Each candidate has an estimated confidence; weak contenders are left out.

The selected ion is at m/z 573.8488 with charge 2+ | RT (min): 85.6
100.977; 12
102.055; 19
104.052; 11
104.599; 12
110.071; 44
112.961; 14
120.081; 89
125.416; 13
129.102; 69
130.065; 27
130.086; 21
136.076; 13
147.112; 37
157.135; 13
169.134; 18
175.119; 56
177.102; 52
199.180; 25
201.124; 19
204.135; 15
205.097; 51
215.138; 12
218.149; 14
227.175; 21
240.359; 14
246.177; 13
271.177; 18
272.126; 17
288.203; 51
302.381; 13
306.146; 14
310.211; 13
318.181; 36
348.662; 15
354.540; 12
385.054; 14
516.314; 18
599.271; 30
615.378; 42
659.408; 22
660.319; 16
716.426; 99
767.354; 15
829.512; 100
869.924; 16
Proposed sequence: GFILTVVELR
Assignment confidence: near certain
Competing matches: n/a
Modified residues: none
Elemental formula: C54H91N13O14
Calculated monoisotopic mass: 1145.6808 Da
Error: +1.9 ppm
Bonds covered: 7 of 9
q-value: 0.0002
Ions assigned: 175.119 [y1] | 288.203 [y2] | 516.314 [y4] | 615.378 [y5] | 716.426 [y6] | 829.512 [y7] | 205.097 [b2] | 318.181 [b3] | 271.177 [y2-NH3] | 177.102 [a2] | 199.180 [int. IL-CO] | 201.124 [int. TV] | 215.138 [int. LT] | 227.175 [int. IL] | 102.055 [Imm-E] | 120.081 [Imm-F]

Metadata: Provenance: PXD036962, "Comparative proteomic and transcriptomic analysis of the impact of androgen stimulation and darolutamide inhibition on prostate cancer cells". Biological source: Homo sapiens. Experimental condition: strain: VCaP; material: prostate cancer cell line. The digestion used trypsin. The mass spectrometer used was Q Exactive Plus, with HCD as the fragmentation method.